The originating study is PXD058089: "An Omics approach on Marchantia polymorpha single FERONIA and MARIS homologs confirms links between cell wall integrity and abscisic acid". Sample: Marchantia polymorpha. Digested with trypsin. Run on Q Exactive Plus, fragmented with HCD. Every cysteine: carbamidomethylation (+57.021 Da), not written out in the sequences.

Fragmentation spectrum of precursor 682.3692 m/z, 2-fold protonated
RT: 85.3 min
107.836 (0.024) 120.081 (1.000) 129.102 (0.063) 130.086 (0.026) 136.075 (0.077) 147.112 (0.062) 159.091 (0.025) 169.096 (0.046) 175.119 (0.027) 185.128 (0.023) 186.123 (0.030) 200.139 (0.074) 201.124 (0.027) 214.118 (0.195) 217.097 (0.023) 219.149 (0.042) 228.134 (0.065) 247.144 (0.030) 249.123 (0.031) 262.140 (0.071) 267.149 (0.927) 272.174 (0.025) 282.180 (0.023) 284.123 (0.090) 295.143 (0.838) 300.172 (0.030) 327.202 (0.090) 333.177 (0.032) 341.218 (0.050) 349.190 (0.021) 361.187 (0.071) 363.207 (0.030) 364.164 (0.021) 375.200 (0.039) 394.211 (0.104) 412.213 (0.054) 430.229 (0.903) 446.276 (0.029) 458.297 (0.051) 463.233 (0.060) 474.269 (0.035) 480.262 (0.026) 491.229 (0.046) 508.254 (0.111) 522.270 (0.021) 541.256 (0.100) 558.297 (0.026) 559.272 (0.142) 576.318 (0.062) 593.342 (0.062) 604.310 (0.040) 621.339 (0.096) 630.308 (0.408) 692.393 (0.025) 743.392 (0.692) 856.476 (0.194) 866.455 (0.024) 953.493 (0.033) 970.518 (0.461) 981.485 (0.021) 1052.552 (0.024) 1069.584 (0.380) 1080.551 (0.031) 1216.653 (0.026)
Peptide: FFVNILAEPADK
Assignment confidence: high
Other candidates: none in contention
Modifications: none | Calculated monoisotopic mass: 1362.7184 Da | Precursor mass error: +4.0 ppm | Bonds covered: 11 of 11 | Neutral mass: 1362.724 Da
Peak annotations: imm F = 120.08, y1-H2O+ = 129.10, y1-NH3+ = 130.09, y1+ = 147.11, internal-PA = 169.10, internal-LA = 185.13, internal-VN-CO = 186.12, internal-NI-CO = 200.14, internal-VN = 214.12, internal-FV-CO = 219.15, internal-NI = 228.13, internal-FV = 247.14, y2+ = 262.14, a2+ = 267.15, internal-PAD = 284.12, b2+ = 295.14, internal-VNI = 327.20, y3+ = 333.18, internal-NIL = 341.22, internal-FVN = 361.19, b3+ = 394.21, y4+ = 430.23, internal-FVNI = 474.27, a4+ = 480.26, b4-NH3+ = 491.23, b4+ = 508.25, y5-H2O+ = 541.26, y5+ = 559.27, a5+ = 593.34, b5-NH3+ = 604.31, b5+ = 621.34, y6+ = 630.31, y7+ = 743.39, y8+ = 856.48, y9-NH3+ = 953.49, y9+ = 970.52, y10-NH3+ = 1052.55, y10+ = 1069.58, y11+ = 1216.65